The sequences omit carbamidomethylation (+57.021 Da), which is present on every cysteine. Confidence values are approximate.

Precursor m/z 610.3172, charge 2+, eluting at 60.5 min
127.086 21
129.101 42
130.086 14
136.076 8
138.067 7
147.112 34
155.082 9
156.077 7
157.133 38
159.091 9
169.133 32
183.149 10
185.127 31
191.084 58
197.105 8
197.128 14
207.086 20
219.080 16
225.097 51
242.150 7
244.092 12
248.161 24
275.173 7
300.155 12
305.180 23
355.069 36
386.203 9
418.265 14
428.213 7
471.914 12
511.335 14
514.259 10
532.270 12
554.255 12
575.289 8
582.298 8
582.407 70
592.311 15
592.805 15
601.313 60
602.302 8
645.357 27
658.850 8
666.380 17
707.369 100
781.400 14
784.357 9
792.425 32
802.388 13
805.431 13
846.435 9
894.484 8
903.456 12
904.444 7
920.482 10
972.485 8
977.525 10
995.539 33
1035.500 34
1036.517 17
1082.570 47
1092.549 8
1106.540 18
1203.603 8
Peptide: HSTLDFTLGTK - firm, 99%
Mods: none
Formula: C54H86N14O18
Calculated monoisotopic mass: 1218.6245 Da
Error: -3.8 ppm
Intensity explained: 35%
Bonds covered: 9 of 10
Protein match: Spermine synthase (Sms, A0A8C2LC58)
Species: Cricetulus griseus
Precursor neutral mass: 1218.620 Da
Fragment matches:
601.31: prec-H2O++
225.10: b2
1082.57: y10
129.10: y1-H2O
147.11: y1
995.54: y9
248.16: y2
305.18: y3
207.09: b2-H2O
666.38: y6
130.09: y1-NH3
418.27: y4
781.40: y7
554.26: b5
977.53: y9-H2O
784.36: b7-H2O
894.48: y8
197.11: a2
972.49: b9

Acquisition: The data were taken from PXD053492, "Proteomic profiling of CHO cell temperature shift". Organism(s): Cricetulus griseus. Experimental condition: strain: CHO-K1 (monoclonal antibody producing); material: cells; medium: SFM-II; treatment: temperature shift to 31 °C. The digestion used trypsin. The spectra come from Orbitrap Eclipse, and fragmentation was by HCD.